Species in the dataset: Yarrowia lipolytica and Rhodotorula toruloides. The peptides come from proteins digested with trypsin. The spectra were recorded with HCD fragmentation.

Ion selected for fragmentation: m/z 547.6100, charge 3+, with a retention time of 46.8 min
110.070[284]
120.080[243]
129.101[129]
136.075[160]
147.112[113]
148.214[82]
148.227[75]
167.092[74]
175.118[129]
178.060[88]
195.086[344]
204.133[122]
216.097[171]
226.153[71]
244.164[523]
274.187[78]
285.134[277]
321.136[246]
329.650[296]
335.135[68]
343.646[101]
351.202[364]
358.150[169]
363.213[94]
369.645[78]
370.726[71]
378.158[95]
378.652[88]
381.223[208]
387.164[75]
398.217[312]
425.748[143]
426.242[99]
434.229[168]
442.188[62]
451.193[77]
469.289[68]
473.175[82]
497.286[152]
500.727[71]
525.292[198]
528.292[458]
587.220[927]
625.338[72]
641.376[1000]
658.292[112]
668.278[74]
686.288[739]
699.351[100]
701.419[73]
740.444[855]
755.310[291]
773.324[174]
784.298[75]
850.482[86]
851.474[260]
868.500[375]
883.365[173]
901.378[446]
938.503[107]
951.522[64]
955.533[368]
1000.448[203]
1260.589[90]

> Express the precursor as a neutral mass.
Result 1639.808 Da; calc: (m/z − 1.00728) × 3.

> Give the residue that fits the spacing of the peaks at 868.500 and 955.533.
A residue mass of 87.032, that of serine (S), matches the observed gap of 87.033.

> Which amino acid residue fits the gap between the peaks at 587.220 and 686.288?
The observed gap, 99.068, agrees with the residue mass of valine (V), 99.068.

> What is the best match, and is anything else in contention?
{"GHYN(deam)NVSQVLFHPK": "85%", "GHYNN(deam)VSQVLFHPK": "10%"}
Too few site-determining ions to place the modification firmly.

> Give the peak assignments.
641.376 y5, 587.220 b5, 740.444 y6, 686.288 b6, 244.164 y2, 528.292 y4, 901.378 b8, 868.500 y7, 955.533 y8, 195.086 b2, 398.217 int. LFH, 755.310 b7-H2O, 110.070 H immonium, 285.134 int. FH, 851.474 y7-NH3, 120.080 F immonium, 381.223 y3, 1000.448 b9, 773.324 b7, 883.365 b8-H2O, 216.097 int. SQ, 358.150 b3, 136.075 Y immonium, 497.286 int. VLFH, 129.101 y1-H2O, 147.112 y1, 658.292 a6, 938.503 y8-NH3, 343.646 b6++, 426.242 y7-NH3++, 378.158 b7-H2O++, 363.213 y3-H2O, 1260.589 b11, 378.652 b7-NH3++, 473.175 b4, 451.193 b8++, 387.164 b7++, 668.278 b6-H2O, 167.092 a2, 226.153 y2-H2O, 370.726 y6++, 500.727 b9++, 335.135 b6-NH3++, 442.188 b8-H2O++

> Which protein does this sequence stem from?
Coatomer subunit alpha (RHTO0S_13e04566g, A0A061BGH0, Rhodotorula toruloides), residues 253 to 266 (other genes whose proteins hold it: 2).

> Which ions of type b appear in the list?
b2, b3, b4, b5, b6, b7, b8, b9 and b11.

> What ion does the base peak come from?
The ion observed at m/z 641.376 is y5. It represents the last 5 residues (LFHPK), charge 1+.